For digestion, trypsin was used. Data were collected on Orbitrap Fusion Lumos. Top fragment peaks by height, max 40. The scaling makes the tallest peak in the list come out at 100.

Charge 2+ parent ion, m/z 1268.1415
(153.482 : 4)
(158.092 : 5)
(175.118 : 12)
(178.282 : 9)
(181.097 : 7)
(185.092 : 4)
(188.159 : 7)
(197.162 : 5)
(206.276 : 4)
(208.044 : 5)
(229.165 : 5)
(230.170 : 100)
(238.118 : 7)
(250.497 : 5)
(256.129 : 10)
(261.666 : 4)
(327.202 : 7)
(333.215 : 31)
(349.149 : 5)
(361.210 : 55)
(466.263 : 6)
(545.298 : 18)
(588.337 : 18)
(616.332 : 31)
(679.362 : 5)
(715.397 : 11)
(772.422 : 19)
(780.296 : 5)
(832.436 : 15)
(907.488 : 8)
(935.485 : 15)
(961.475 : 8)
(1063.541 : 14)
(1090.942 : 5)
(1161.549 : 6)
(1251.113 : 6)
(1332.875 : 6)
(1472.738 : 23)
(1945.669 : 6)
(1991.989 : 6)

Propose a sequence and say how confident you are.
* [+229.1629]-MPSAVGYQPTLAEEMGVLQER, high, 99%

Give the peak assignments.
230.17 -> intact tag, 361.21 -> b1, 616.33 -> b4, 333.22 -> a1, 1472.74 -> y13, 772.42 -> b6, 588.34 -> a4, 545.30 -> b3, 935.49 -> b7, 832.44 -> y7, 1063.54 -> b8, 175.12 -> y1, 715.40 -> b5, 256.13 -> PSA internal, 961.48 -> y8, 907.49 -> a7, 238.12 -> PSA-H2O internal, 1161.55 -> y10, 349.15 -> GYQ internal, 158.09 -> y1-NH3, 185.09 -> PS internal

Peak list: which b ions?
b1, b3, b4, b5, b6, b7 and b8.

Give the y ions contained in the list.
y1, y7, y8, y10 and y13.

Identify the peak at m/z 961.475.
m/z 961.475 is identified as y8, representing the last 8 residues (EMGVLQER), charge 1+.